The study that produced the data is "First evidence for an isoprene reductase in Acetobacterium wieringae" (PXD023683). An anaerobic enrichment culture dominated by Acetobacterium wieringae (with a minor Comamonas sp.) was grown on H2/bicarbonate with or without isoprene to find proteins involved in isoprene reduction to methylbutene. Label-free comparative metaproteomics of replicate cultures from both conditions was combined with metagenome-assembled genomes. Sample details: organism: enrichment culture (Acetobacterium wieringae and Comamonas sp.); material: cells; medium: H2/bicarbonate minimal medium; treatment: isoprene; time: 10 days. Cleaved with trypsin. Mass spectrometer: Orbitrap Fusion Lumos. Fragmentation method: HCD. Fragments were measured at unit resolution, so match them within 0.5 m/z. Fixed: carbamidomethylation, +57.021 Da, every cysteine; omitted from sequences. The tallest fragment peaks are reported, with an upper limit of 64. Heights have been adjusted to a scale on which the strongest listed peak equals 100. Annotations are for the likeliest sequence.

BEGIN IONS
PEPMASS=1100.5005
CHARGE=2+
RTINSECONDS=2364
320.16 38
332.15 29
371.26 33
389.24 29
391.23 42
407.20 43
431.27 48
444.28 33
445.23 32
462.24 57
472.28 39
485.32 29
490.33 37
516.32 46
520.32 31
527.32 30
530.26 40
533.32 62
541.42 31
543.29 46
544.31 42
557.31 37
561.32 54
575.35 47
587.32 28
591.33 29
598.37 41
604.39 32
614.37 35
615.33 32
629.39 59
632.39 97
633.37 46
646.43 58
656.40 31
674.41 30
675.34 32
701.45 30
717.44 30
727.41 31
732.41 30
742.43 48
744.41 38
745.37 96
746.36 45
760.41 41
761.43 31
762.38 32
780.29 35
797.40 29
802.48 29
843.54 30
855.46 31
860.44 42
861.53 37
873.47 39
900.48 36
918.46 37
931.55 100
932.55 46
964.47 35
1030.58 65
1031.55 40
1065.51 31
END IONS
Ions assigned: 391.23 [y4+], 797.40 [y8+], 490.33 [b5+], 561.32 [b6+ +A], 632.39 [b7+ +A], 745.37 [b8+ +L], 802.48 [b9+ +G], 931.55 [b10+ +E], 1030.58 [b11+ +V], 520.32 [y5-H2O+], 472.28 [b5-H2O+], 543.29 [b6-H2O+], 614.37 [b7-H2O+], 727.41 [b8-H2O+], 633.37 [b7+ M+1], 746.36 [b8+ M+1], 932.55 [b10+ M+1], 1031.55 [b11+ M+1]
Peptide candidates: {"AVGFDAALGEVSTGQSDGM[+15.9949]IAGM": "weak"}